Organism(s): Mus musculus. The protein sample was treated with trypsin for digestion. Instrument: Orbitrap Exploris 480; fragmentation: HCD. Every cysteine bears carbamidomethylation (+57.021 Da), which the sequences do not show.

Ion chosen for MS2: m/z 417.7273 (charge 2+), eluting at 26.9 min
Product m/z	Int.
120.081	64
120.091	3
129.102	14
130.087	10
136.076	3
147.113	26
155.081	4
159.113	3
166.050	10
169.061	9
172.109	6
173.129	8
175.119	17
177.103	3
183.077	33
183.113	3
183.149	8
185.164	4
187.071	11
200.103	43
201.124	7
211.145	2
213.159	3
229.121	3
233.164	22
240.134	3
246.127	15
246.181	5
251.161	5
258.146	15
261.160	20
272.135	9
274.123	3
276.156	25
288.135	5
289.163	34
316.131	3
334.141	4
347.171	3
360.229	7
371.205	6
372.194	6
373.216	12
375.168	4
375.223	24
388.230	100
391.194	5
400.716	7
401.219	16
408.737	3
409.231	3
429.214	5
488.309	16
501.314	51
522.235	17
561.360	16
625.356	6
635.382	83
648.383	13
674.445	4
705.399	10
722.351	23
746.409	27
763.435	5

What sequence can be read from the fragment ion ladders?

The precursor appears at m/z 417.7273 with charge 2+; its neutral mass is 833.440 Da.

We read the y series from the C-terminus, starting from water plus a proton (19.018):
y1 175.119: +156.101 = R
y2 289.163: +114.044 = N
y3 388.230: +99.067 = V
y4 501.314: +113.084 = L/I
y5 648.383: +147.069 = F
y6 705.399: +57.016 = G
The whole peptide (MH+) lies 129.05 above the last y ion, matching E

b series (read from the N-terminus; start 1.007, a proton):
b 187.071: +186.064 = a gap (could be W, or A + D, or E + G, in either order)
b 334.141: +147.070 = F

Record: peptide EGFIVNR, matched; mass 833.440 Da, calculated. These steps cannot tell L from I.

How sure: 0.99
Labelled peaks: 175.119 (y1), 289.163 (y2), 388.230 (y3), 501.314 (y4), 251.161 (y4^2+), 648.383 (y5), 705.399 (y6), 187.071 (b2), 334.141 (b3), 272.135 (y2-17), 371.205 (y3-17), 169.061 (b2-18), 316.131 (b3-18), 429.214 (b4-18), 360.229 (FIV internal), 120.081 (Imm-F)